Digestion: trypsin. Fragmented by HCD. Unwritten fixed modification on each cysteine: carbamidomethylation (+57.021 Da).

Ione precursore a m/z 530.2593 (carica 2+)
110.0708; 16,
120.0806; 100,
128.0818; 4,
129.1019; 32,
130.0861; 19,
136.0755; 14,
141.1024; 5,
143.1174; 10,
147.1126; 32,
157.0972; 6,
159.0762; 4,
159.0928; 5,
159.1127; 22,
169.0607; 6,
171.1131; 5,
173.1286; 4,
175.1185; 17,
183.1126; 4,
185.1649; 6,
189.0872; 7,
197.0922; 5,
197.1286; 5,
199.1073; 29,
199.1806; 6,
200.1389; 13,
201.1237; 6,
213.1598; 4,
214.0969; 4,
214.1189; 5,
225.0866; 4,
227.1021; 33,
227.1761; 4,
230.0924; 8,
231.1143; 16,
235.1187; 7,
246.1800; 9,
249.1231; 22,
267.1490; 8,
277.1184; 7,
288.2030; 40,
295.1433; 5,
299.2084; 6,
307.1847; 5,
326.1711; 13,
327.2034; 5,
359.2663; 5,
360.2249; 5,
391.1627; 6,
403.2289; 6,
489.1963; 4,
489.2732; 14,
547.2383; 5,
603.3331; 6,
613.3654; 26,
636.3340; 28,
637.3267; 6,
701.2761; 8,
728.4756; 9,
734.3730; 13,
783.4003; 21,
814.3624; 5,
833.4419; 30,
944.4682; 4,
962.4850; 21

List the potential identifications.
EFFFENVK
Chance of being right: 99%

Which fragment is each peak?
Imm-F 120.08; y1-H2O 129.10; y1-NH3 130.09; y1 147.11; y2 246.18; a2 249.12; b2 277.12; y3 360.22; internal FEN 391.16; y4 489.27; y5 636.33; y6 783.40

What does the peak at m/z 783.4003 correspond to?
The annotation at m/z 783.4003 is y6, which stands for the last 6 residues (FFENVK), charge 1+.